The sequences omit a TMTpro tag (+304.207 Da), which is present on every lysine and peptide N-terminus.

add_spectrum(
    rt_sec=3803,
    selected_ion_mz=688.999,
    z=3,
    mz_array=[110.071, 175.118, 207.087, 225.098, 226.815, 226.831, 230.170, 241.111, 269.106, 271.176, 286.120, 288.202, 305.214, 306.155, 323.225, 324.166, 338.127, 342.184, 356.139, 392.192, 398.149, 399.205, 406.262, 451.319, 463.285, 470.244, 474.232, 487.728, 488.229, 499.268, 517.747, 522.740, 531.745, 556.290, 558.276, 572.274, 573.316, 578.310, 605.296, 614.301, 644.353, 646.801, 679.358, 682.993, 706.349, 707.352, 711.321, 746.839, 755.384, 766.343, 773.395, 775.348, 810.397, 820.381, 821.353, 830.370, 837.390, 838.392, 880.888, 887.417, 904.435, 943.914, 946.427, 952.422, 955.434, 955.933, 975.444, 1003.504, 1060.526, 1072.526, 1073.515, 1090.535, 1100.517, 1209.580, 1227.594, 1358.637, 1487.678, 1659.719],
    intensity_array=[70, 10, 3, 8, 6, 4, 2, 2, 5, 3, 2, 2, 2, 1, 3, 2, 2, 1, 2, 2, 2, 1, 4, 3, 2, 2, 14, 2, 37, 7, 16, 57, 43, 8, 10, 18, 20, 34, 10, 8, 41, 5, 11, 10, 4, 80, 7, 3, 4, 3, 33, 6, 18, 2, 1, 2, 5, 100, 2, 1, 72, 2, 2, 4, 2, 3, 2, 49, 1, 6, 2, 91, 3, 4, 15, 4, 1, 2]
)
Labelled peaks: 175.118: y1 | 288.202: y2 | 573.316: y5 | 644.353: y6 | 773.395: y7 | 904.435: y8 | 1003.504: y9 | 1090.535: y10 | 1227.594: y11 | 614.301: y11(2+) | 1358.637: y12 | 1487.678: y13 | 1659.719: y15 | 830.370: y15(2+) | 406.262: b1 | 463.285: b2 | 578.310: b3 | 707.352: b4 | 838.392: b5 | 975.444: b6 | 488.229: b6(2+) | 531.745: b7(2+) | 646.801: b9(2+) | 711.321: b10(2+) | 746.839: b11(2+) | 775.348: b12(2+) | 271.176: y2-17 | 499.268: y4-17 | 556.290: y5-17 | 755.384: y7-18 | 887.417: y8-17 | 1072.526: y10-18 | 1073.515: y10-17 | 1209.580: y11-18 | 605.296: y11-18(2+) | 821.353: y15-18(2+) | 820.381: b5-18 | 522.740: b7-18(2+) | 572.274: b8-18(2+) | 766.343: b12-18(2+) | 679.358: a4 | 810.397: a5 | 682.993: p-18(3+) | 207.087: internal-HS-18 | 225.098: internal-HS | 241.111: internal-MH-28 | 269.106: internal-MH | 286.120: internal-GPM | 306.155: internal-HSV-18 | 324.166: internal-HSV | 338.127: internal-MHS-18 | 342.184: internal-PML | 356.139: internal-MHS | 398.149: internal-EMH | 399.205: internal-GPML | 110.071: imm. H | 305.214: cleaved tag
Best hit: TGDEMHSVMEAGPMLR [very strong]
Calculated monoisotopic mass: 2063.9763 Da
Explained intensity: 91%
Bonds covered: 14 of 15
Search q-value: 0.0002
Order not shown by the fragments: P13-M14

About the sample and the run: Digestion protease: trypsin. The instrument in this experiment was Orbitrap Fusion Lumos.